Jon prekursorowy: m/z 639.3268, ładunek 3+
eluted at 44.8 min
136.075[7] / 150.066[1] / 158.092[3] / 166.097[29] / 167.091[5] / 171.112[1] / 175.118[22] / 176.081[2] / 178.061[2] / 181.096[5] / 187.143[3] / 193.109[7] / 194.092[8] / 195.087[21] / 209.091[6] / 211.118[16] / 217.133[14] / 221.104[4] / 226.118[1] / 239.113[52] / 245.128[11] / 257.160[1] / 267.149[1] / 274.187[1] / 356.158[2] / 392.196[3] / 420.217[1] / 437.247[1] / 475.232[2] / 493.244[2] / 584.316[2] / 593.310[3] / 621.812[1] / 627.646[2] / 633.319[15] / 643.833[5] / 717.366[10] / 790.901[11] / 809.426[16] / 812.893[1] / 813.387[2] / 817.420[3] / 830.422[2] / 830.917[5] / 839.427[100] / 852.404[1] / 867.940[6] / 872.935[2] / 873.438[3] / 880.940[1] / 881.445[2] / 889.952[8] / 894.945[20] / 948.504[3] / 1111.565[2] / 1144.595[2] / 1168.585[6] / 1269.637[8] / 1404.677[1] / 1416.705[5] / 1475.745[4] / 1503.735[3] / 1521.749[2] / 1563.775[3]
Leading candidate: HTPFFTGYRPQFYVR [0.99]
PTMs: none; Formula: C93H126N24O21; Mass error: +2.9 ppm; Explained intensity: 70%; Bond coverage: 11 of 14; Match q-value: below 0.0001; Species: Phaeodactylum tricornutum; Precursor neutral mass: 1914.959 Da
Marked peaks:
136.075	immonium Y
158.092	y1-NH3
175.118	y1
211.118	a2
217.133	internal PF-CO
221.104	b2-H2O
226.118	internal PQ
239.113	b2
245.128	internal PF
257.160	y2-NH3
274.187	y2
392.196	internal PFF
437.247	y3
493.244	internal TPFF
584.316	y4
593.310	y9++
633.319	prec-H2O+++
643.833	y10++
717.366	y11++
790.901	y12++
809.426	y6
812.893	b13-H2O++
813.387	b13-H2O++ 13C
830.422	y13-H2O++
830.917	y13-NH3++
839.427	y13++
880.940	y14-H2O++
881.445	y14-NH3++
889.952	y14++
948.504	y7-NH3
1111.565	y8-NH3
1168.585	y9-NH3
1269.637	y10-NH3
1416.705	y11-NH3
1563.775	y12-NH3

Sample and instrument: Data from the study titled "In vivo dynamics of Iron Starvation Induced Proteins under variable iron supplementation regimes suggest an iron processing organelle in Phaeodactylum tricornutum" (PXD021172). The sample derives from Phaeodactylum tricornutum. Conditions of this sample: material: cells. Digestion was done with trypsin. Instrument = Q Exactive Plus.